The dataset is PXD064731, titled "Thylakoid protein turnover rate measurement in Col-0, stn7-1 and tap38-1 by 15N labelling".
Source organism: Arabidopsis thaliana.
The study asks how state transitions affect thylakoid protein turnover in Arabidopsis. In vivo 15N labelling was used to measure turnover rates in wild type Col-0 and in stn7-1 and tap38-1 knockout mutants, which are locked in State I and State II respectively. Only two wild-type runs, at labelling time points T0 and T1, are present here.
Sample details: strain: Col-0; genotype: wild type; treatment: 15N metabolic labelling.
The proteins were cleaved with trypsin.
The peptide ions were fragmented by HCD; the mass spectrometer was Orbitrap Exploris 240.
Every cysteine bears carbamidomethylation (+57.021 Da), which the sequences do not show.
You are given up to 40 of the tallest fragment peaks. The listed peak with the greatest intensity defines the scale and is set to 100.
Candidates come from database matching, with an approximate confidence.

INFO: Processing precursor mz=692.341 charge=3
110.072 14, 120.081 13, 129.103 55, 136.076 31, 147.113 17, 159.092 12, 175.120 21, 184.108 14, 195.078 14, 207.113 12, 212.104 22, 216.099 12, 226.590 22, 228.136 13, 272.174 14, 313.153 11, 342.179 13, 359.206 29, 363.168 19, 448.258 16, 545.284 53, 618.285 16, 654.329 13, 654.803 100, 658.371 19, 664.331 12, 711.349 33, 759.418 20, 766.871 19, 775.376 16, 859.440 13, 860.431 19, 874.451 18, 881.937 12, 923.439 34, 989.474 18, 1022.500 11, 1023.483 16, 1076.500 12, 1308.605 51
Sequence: KLFHASSNNSDDTLWSPR (0.99)
Mods: none; Elemental formula: C90H135N27O30; Theoretical neutral mass: 2073.9868 Da; Cleavages seen: 9 of 17; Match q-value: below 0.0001; Species: Arabidopsis thaliana; Stretches of unproven order: K1-N9
Fragment matches: {"545.28": "y4", "359.21": "y3", "175.12": "y1", "759.42": "y6", "658.37": "y5", "874.45": "y7", "989.47": "y8", "110.07": "immonium H", "272.17": "y2", "120.08": "immonium F", "342.18": "y3-17", "1076.50": "y9", "159.09": "immonium W"}